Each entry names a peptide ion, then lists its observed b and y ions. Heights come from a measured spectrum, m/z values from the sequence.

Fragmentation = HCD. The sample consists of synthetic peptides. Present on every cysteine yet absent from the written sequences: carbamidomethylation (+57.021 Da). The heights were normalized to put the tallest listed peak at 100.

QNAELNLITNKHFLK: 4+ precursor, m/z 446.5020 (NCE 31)
(147.113,54.0) y1
(204.136,3.0) y3^2+
(243.109,11.0) b2
(260.197,20.0) y2
(272.666,3.0) y4^2+
(296.508,2.0) y7^3+
(314.146,13.0) b3
(371.897,2.0) y9^3+
(393.735,7.0) y6^2+
(407.265,20.0) y3
(443.188,39.0) b4
(444.259,100.0) y7^2+
(500.801,54.0) y8^2+
(544.324,34.0) y4
(546.298,2.0) b14^3+
(556.273,12.0) b5
(557.343,31.0) y9^2+
(614.364,13.0) y10^2+
(670.315,13.0) b6
(670.906,10.0) y11^2+
(672.419,14.0) y5
(770.946,3.0) y13^2+
(786.462,17.0) y6
(887.510,34.0) y7
(1000.594,7.0) y8

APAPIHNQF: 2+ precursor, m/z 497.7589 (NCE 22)
(166.086,12.0) y1
(169.097,41.0) b2
(240.134,40.0) b3
(294.145,3.0) y2
(337.187,2.0) b4
(351.190,3.0) b7^2+
(378.195,8.0) y6^2+
(408.188,6.0) y3
(413.714,17.0) y7^2+
(415.219,44.0) b8^2+
(450.271,4.0) b5
(462.240,100.0) y8^2+
(545.247,9.0) y4
(587.330,10.0) b6
(701.373,6.0) b7
(755.383,73.0) y6
(826.421,52.0) y7
(829.432,14.0) b8
(923.473,8.0) y8

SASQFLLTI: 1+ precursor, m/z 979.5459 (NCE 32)
(159.076,36.0) b2
(233.150,10.0) y2
(246.108,13.0) b3
(346.234,5.0) y3
(374.167,47.0) b4
(521.235,100.0) b5
(634.320,54.0) b6
(747.404,20.0) b7
(848.451,9.0) b8

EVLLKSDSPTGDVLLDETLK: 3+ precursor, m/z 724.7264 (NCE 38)
(147.113,41.4) y1
(229.118,88.6) b2
(260.197,38.6) y2
(342.202,57.1) b3
(361.245,37.1) y3
(455.286,10.0) b4
(490.287,38.6) y4
(605.314,70.0) y5
(650.853,1.4) y12^2+
(670.413,2.9) b6
(718.398,100.0) y6
(785.440,8.6) b7
(831.482,88.6) y7
(872.472,17.1) b8
(930.551,15.7) y8
(1045.578,8.6) y9
(1102.599,20.0) y10
(1203.647,7.1) y11
(1242.621,17.1) b12
(1300.699,2.9) y12

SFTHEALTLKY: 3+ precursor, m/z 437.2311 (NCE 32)
(182.081,38.0) y1
(235.108,14.0) b2
(262.658,4.0) y4^2+
(301.632,7.0) b5^2+
(310.176,100.0) y2
(337.151,3.0) b6^2+
(423.260,21.0) y3
(473.214,11.0) b4
(487.769,20.0) y8^2+
(524.308,33.0) y4
(538.293,15.0) y9^2+
(602.257,42.0) b5
(637.392,7.0) y5
(673.294,48.0) b6
(708.429,7.0) y6
(786.378,8.0) b7
(837.472,14.0) y7

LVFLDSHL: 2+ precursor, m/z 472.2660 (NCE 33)
(213.160,44.0) b2
(269.161,47.0) y2
(356.193,36.0) y3
(360.228,3.0) b3
(366.190,3.0) y6^2+
(471.220,40.0) y4
(584.304,33.0) y5
(731.372,100.0) y6
(812.430,2.0) b7
(830.441,11.0) y7